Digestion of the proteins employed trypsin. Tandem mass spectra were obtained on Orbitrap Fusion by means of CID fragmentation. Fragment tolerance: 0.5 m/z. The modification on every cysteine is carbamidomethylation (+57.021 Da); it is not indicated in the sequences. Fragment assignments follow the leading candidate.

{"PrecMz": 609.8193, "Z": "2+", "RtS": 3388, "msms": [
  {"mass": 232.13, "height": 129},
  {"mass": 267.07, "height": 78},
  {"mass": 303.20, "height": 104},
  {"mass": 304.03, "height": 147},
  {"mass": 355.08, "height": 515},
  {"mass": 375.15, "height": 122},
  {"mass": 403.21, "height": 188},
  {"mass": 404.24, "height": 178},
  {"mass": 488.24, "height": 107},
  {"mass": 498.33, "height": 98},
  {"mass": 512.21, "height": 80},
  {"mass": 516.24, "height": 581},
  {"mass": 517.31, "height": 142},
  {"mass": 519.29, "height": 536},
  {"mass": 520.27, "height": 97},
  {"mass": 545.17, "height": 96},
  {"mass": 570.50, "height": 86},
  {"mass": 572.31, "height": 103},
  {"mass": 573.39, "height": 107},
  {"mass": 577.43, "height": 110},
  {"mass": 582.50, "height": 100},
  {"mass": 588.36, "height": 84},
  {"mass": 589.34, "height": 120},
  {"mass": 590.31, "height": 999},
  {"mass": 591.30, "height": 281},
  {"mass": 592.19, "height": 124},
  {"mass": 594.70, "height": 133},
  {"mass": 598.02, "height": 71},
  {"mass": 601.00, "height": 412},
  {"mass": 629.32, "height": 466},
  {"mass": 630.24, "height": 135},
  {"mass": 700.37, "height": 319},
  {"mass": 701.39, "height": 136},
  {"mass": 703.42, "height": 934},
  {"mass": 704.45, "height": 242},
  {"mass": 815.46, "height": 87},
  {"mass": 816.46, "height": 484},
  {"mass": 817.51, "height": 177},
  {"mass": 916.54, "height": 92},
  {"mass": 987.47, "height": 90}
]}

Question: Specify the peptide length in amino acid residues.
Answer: Residue count: 12.

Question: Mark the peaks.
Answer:
mz,ion
232.13,y2+ +GR
303.20,y3+ +A
404.24,y4+ +T
519.29,y5+ +D
590.31,y6+ +A
703.42,y7+ +I
816.46,y8+ +L
304.03,b3+ +GMD
403.21,b4+ +V
516.24,b5+ +L
629.32,b6+ +I
700.37,b7+ +A
815.46,b8+ +D
916.54,b9+ +T
987.47,b10+ +A
498.33,b5-H2O+
375.15,a4+
488.24,a5+
572.31,y6-H2O+ or y11-H2O++
601.00,prec-H2O++
517.31,b5+ isotope
520.27,y5+ isotope
591.30,y6+ isotope
630.24,b6+ isotope
701.39,b7+ isotope
704.45,y7+ isotope
817.51,y8+ isotope

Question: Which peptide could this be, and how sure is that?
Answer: GMDVLIADTAGR (firm, 99%)

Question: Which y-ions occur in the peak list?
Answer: y2, y3, y4, y5, y6, y7 and y8.

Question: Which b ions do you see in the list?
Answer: b3, b4, b5, b6, b7, b8, b9 and b10.

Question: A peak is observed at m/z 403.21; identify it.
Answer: Ion: b4+. m/z: 403.21. Corresponds to the first 4 residues (GMDV), charge 1+.